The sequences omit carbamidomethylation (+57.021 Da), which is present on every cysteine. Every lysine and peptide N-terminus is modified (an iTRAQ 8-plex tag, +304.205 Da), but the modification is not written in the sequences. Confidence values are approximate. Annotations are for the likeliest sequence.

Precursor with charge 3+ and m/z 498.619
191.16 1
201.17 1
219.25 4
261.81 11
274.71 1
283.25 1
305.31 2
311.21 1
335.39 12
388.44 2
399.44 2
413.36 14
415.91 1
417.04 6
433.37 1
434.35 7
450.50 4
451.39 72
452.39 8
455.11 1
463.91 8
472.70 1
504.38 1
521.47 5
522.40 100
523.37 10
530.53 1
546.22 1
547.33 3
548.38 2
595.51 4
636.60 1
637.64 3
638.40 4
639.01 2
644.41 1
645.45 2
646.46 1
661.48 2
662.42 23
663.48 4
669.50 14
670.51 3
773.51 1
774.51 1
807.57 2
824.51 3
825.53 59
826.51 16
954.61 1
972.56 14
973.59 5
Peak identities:
451.39 → y1 +K
522.40 → y2 +A
261.81 → y2++
669.50 → y3 +F
335.39 → y3++
417.04 → y4++ +Y
547.33 → b2 +EL
662.42 → b3 +N[+0.9840]
825.53 → b4 +Y
413.36 → b4++
972.56 → b5 +F
807.57 → b4-H2O
452.39 → y1 iso1
523.37 → y2 iso1
663.48 → b3 iso1
670.51 → y3 iso1
826.51 → b4 iso1
973.59 → b5 iso1
Ranking:
1. ELN[+0.9840]YFAK (90%)
Monoisotopic mass: 1492.8387 Da; Intensity explained: 83%; Bonds covered: 5 of 6; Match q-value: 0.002; Precursor neutral mass: 1492.835 Da; Residues the ladder does not order: E1-L2

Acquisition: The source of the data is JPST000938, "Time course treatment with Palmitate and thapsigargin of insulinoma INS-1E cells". The sample was sourced from Rattus rattus. Sample conditions: material: INS-1E insulinoma cells; strain: INS-1E. Digestion of the proteins employed trypsin. Which instrument and fragmentation? LTQ Orbitrap Velos and CID. Low-resolution MS/MS; allow 0.5 m/z on fragment masses.